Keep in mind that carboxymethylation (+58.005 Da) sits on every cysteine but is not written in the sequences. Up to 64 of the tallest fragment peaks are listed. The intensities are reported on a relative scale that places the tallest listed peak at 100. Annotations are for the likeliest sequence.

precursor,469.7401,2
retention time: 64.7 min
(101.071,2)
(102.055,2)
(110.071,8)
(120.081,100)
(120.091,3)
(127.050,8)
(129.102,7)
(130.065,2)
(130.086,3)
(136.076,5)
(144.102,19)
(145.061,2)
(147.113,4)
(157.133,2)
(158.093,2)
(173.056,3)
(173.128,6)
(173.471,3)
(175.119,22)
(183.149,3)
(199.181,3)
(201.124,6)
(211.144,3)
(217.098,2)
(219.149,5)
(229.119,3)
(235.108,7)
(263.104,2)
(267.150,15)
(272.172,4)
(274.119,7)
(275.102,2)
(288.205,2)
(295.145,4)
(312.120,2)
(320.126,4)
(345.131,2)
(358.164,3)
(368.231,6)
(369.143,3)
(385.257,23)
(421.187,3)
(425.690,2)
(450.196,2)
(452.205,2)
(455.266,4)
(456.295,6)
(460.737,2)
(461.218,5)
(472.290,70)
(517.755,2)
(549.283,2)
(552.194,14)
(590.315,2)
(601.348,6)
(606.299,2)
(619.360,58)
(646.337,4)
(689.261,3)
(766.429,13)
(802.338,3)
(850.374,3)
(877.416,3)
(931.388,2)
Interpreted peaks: [(120.081, "F immonium"), (472.290, "y4"), (619.360, "y5"), (385.257, "y3"), (175.119, "y1"), (267.150, "internal-FF-CO"), (766.429, "y6"), (235.108, "internal-FS"), (368.231, "y3-NH3"), (601.348, "y5-H2O"), (320.126, "b3"), (295.145, "internal-FF"), (455.266, "y4-NH3"), (173.056, "b2"), (211.144, "internal-PI"), (183.149, "internal-PI-CO"), (263.104, "internal-DF"), (145.061, "a2"), (217.098, "internal-FS-H2O"), (158.093, "y1-NH3"), (288.205, "y2"), (460.737, "prec-H2O++")]
Peptide matches:
#1 GDFFSPIR (confidence 99%)
Calculated mass: 937.4658 Da; Bond coverage: 6 of 7; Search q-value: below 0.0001; From protein: Collagen alpha-1(VII) chain (COL7A1, A0A8D1EJ20); Location: 1171-1178; Protein's organism: Sus scrofa; Observed mass: 937.466 Da; Order not shown by the fragments: G1-D2

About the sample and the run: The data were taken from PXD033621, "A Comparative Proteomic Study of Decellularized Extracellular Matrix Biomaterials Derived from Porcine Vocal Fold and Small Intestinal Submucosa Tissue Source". The origin of the sample is Sus scrofa. The sample: material: vocal fold; treatment: decellularized. For digestion, trypsin was used. What were the spectra measured on? Orbitrap Fusion.